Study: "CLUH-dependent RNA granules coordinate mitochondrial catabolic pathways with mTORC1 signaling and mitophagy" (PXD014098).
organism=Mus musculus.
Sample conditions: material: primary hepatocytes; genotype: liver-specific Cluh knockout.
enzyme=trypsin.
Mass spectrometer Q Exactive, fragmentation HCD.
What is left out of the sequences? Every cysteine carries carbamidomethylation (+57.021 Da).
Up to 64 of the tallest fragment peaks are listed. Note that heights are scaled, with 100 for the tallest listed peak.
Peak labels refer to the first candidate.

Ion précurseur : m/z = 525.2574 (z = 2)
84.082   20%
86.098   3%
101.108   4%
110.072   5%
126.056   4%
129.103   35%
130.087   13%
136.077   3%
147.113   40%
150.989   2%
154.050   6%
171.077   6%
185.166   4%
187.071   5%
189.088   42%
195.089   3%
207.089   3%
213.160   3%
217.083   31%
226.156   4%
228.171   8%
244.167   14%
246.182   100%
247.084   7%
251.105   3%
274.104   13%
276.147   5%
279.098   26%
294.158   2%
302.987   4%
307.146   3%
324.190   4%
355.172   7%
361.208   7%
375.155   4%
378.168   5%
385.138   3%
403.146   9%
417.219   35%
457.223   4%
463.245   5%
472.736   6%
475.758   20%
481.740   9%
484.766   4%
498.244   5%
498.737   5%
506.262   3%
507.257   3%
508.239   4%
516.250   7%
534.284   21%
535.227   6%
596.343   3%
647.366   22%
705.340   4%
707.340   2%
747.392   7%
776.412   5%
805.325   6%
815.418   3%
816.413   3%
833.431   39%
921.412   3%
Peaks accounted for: 84.082 imm. K-NH3, 86.098 imm. L/I, 101.108 imm. K, 129.103 y1-H2O, 130.087 y1-NH3, 147.113 y1, 187.071 int EG, 189.088 a2, 217.083 b2, 274.104 b3, 307.146 y2, 324.190 y5++, 375.155 a4, 385.138 b4-H2O, 403.146 b4, 417.219 y7++, 463.245 y3, 472.736 y8-H2O++, 481.740 y8++, 516.250 precursor-H2O++, 534.284 y4, 647.366 y5, 776.412 y6, 815.418 y7-H2O, 816.413 y7-NH3, 833.431 y7
Likeliest peptide: SEGEIARCK - very strong
Share of listed intensity explained: 55%
Bond coverage: 8 of 8
From protein: Rab GDP dissociation inhibitor beta (Gdi2, Q61598)
Protein's organism: Mus musculus